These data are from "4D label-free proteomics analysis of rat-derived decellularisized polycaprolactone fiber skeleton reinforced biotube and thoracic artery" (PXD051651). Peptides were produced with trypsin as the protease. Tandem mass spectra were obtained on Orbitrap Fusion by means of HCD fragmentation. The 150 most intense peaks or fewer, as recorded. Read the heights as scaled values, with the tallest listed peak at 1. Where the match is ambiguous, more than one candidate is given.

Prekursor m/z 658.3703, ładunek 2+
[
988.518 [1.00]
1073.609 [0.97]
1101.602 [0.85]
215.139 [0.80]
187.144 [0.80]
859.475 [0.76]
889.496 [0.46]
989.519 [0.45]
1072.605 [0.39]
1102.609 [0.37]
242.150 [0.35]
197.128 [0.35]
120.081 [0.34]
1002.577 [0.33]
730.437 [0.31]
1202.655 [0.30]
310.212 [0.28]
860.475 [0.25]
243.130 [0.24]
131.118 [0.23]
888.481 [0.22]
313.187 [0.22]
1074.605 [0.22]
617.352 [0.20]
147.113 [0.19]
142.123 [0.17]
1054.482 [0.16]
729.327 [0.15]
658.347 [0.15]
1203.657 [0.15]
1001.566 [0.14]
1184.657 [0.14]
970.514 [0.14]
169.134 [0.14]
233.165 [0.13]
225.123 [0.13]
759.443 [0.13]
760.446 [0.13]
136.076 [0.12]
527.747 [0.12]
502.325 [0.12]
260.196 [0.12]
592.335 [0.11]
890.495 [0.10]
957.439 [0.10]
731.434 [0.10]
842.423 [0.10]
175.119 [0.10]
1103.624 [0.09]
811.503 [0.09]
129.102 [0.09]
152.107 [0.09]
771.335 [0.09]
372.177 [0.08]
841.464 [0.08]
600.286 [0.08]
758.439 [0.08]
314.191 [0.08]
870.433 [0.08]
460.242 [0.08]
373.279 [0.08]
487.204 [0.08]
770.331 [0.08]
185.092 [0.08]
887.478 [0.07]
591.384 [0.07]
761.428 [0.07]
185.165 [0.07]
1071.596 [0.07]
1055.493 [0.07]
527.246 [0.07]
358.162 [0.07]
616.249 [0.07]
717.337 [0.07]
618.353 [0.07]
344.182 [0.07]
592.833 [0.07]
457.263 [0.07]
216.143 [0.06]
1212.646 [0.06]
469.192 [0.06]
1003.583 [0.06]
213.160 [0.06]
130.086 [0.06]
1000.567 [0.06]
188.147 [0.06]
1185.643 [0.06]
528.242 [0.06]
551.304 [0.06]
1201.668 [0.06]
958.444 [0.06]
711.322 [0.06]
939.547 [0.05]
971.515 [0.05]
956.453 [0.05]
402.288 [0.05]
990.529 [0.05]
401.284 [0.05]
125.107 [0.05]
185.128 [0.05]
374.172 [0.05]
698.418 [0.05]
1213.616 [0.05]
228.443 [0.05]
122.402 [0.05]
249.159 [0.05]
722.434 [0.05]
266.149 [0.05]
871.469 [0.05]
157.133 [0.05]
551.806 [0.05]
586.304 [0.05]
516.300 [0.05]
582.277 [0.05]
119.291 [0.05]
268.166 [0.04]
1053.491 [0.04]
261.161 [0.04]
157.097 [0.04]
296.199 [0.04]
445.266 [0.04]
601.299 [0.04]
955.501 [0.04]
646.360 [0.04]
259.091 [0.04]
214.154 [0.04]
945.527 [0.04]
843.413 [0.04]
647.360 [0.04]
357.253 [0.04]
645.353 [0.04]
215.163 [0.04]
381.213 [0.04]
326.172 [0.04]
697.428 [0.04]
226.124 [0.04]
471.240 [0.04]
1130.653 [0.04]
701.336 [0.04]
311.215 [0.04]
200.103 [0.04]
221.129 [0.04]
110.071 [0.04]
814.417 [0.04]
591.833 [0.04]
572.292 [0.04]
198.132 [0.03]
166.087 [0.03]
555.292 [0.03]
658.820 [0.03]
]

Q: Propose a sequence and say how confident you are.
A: LTLEELDEIIK (confident, 99%)

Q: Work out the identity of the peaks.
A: 147.113 y1, 260.196 y2, 373.279 y3, 502.325 y4, 617.352 y5, 730.437 y6, 859.475 y7, 988.518 y8, 1101.602 y9, 551.304 y9^2, 1202.655 y10, 215.139 b2, 457.263 b4, 586.304 b5, 814.417 b7, 129.102 y1-H2O, 130.086 y1-NH3, 841.464 y7-H2O, 970.514 y8-H2O, 1184.657 y10-H2O, 197.128 b2-H2O, 310.212 b3-H2O, 187.144 a2, 259.091 int EE, 326.172 int TLE-H2O, 344.182 int TLE, 358.162 int ELD, 372.177 int LEE, 471.240 int LDEI, 487.204 int EELD, 188.147 a2 M+1, 198.132 b2-H2O M+1, 216.143 b2 M+1, 311.215 b3-H2O M+1, 551.806 y9^2 M+1, 618.353 y5 M+1, 860.475 y7 M+1, 971.515 y8-H2O M+1, 989.519 y8 M+1, 990.529 y8 M+2, 1102.609 y9 M+1, 1203.657 y10 M+1
Probably mixed in: IQAIELEDLLR (2+), giving 175.119 y1, 242.150 b2, 313.187 b3, 401.284 y3, 645.353 y5, 758.439 y6, 887.478 y7, 1000.567 y8, 1071.596 y9